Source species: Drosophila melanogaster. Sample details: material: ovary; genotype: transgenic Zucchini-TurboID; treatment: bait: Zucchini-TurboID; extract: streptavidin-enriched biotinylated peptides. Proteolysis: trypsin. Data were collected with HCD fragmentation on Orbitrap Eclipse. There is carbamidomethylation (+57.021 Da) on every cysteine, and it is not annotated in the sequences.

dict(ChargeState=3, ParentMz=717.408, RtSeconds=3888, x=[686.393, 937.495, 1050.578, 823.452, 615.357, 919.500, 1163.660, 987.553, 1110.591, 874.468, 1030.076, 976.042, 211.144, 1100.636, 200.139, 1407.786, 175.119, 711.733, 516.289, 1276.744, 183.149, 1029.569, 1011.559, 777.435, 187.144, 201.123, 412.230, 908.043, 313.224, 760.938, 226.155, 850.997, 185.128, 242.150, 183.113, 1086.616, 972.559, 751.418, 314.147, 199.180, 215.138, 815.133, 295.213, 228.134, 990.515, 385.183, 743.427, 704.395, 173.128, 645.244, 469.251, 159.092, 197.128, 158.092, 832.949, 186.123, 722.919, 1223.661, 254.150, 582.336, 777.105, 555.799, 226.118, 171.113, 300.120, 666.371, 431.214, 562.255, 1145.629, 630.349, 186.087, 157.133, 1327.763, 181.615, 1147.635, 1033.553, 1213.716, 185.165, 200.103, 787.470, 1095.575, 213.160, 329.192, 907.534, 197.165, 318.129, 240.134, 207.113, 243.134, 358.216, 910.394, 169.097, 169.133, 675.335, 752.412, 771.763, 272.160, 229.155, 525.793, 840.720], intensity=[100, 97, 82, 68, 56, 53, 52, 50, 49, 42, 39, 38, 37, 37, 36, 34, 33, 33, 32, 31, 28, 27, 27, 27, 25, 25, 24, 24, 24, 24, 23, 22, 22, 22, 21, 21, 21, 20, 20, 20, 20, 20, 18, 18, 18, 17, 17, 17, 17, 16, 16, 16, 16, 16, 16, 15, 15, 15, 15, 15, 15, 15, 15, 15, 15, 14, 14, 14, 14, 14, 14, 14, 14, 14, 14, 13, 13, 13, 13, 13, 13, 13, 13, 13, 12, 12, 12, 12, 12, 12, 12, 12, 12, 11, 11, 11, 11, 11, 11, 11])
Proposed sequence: KAISTEIMLLLNHAVNINR (0.99)
Mods: none; Molecular formula: C94H164N28O27S; Calculated monoisotopic mass: 2149.2041 Da; Share of listed intensity explained: 60%; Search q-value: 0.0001; Protein match: Nuclear pore complex protein Nup205 (Nup205, Q8IQV9); Position in protein: 1339-1357; Order not fixed by the main ion series: S4-E6, N16-N18
Annotation:
157.13  int(AI-CO)
158.09  y1-NH3
171.11  int(AV)
173.13  int(IS-CO)
175.12  y1
183.11  b2-NH3
185.13  int(AI)
200.14  b2
201.12  int(IS)
215.14  int(EI-CO)
228.13  int(LN)
242.15  b5-H2O++
243.13  int(EI)
254.15  int(AIS-H2O)
272.16  int(AIS)
295.21  b3-H2O
300.12  int(STE-H2O)
313.22  b3
318.13  int(STE)
358.22  int(IML)
412.23  y7++
431.21  int(ISTE)
469.25  y8++
516.29  y4
525.79  y9++
582.34  y10++
615.36  y5
630.35  b6
686.39  y6
704.40  y12++
711.73  p-NH3+++
743.43  b7
760.94  y13++
823.45  y7
874.47  b8
919.50  y16++
937.50  y8
976.04  y17++
987.55  b9
1011.56  y18++
1033.55  y9-NH3
1050.58  y9
1100.64  b10
1163.66  y10
1213.72  b11
1276.74  y11
1327.76  b12
1407.79  y12